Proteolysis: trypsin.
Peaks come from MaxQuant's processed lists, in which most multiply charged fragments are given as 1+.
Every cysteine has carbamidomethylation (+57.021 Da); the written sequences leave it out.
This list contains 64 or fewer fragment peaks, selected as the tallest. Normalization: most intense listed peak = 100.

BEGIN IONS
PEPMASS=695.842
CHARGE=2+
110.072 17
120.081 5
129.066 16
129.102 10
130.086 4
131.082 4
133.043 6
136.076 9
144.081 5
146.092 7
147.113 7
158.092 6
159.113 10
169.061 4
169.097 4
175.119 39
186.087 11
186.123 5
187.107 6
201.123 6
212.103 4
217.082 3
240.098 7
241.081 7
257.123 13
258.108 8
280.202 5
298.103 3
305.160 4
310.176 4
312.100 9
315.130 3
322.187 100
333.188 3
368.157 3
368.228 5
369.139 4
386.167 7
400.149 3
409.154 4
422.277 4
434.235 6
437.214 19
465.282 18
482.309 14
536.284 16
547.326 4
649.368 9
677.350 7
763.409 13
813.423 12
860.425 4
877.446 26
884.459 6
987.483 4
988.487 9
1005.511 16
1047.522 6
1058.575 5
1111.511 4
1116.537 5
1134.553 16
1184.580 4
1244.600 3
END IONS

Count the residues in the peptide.
12 residues.

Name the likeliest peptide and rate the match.
AGQEQNNIVDFR
Estimated confidence: secure, 99%
Also possible: none

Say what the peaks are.
y1 175.12, y2 322.19, y3 437.21, y4 536.28, y5 649.37, y6 763.41, y7 877.45, y8 1005.51, y9 1134.55, b2 129.07, b3 257.12, b4 386.17, y1-NH3 158.09, y2-NH3 305.16, y7-NH3 860.43, y8-NH3 988.49, y9-H2O 1116.54, y10-H2O 1244.60, b3-NH3 240.10, b4-H2O 368.16, b4-NH3 369.14, int(GQ) 186.09, int(QE) 258.11, int(GQE) 315.13, immonium F 120.08

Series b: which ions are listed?
b2, b3 and b4.

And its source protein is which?
Uncharacterized protein LOC118280712 isoform X2 (LOC118280712, A0A9R0DXS0, Spodoptera frugiperda), residues 3920 to 3931.

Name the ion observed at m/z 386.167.
m/z 386.167 is b4: the first 4 residues (AGQE), charge 1+.

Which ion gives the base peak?
At m/z 322.187 the ion is y2, which denotes the last 2 residues (FR), charge 1+.